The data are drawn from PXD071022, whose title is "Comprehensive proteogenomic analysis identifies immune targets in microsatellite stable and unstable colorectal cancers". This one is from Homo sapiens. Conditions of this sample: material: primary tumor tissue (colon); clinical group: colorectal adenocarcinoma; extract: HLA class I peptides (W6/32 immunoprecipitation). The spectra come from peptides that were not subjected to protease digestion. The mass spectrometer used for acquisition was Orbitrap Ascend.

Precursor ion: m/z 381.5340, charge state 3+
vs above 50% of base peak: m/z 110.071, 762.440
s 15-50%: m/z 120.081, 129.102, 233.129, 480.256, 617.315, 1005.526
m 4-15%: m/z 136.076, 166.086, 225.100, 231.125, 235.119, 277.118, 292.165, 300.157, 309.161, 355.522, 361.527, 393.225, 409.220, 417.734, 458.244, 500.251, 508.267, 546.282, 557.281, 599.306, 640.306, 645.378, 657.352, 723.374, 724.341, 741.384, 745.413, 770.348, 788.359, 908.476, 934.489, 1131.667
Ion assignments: 393.225 = y3 +FRA | 480.256 = y4 +S | 617.315 = y5 +H | 309.161 = y5(2+) | 745.413 = y6 +K | 908.476 = y7 +Y | 1005.526 = y8 +P | 235.119 = b2 +HP | 599.306 = y5-H2O | 300.157 = y5-H2O(2+) | 508.267 = b4-H2O | 225.100 = internal-HS | 292.165 = internal-YK | 110.071 = H immonium | 120.081 = F immonium | 136.076 = Y immonium
Sequences that fit:
* HPYKHSFRA 99%
PTMs: none; Monoisotopic mass: 1141.5781 Da; Explained intensity: 51%; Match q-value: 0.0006; Protein: Protein POLR1D, isoform 2 (POLR1D, P0DPB5); Stretches of unproven order: F7-A9